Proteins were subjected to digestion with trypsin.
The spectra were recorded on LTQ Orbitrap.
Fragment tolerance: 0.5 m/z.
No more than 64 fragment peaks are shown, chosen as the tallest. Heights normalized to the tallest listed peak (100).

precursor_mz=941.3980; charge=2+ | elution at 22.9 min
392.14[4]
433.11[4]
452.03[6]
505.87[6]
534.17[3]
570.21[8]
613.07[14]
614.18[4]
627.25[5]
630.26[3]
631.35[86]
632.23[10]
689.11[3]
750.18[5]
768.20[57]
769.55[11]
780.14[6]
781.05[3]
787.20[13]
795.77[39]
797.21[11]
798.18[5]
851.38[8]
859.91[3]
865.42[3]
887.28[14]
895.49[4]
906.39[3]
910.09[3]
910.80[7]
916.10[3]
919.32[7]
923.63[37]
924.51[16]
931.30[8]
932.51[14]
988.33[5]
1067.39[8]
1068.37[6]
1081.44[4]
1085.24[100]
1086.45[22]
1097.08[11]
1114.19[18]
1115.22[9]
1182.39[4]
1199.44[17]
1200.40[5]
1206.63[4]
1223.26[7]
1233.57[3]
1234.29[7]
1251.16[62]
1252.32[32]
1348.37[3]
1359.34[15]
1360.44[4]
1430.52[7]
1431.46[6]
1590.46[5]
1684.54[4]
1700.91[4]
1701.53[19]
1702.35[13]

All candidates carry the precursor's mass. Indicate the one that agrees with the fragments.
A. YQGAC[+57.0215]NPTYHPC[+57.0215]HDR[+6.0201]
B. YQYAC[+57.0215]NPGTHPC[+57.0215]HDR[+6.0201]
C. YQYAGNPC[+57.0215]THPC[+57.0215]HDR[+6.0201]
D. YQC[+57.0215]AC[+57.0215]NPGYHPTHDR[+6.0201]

D
Ion types: b and y; matched: 6 for A, 6 for B, 6 for C and 20 for D.

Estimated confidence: firm, 99%
Matched peaks: 433.11: y3, 452.03: b3, 505.87: b4-NH3, 534.17: y4, 613.07: y5-H2O, 631.35: y5, 632.23: y5+i, 750.18: y6-H2O, 768.20: y6, 780.14: b6-NH3, 781.05: b6-NH3+i, 795.77: y13²⁺, 797.21: b6, 798.18: b6+i, 859.91: y14²⁺, 931.30: y7, 932.51: prec-H2O²⁺, 988.33: y8, 1067.39: y9-H2O, 1085.24: y9, 1097.08: b9-NH3, 1114.19: b9, 1115.22: b9+i, 1182.39: y10-NH3, 1199.44: y10, 1200.40: y10+i, 1223.26: a10, 1234.29: b10-NH3, 1251.16: b10, 1252.32: b10+i, 1348.37: b11, 1359.34: y11, 1360.44: y11+i, 1430.52: y12, 1590.46: y13, 1684.54: b14-NH3, 1701.53: b14, 1702.35: b14+i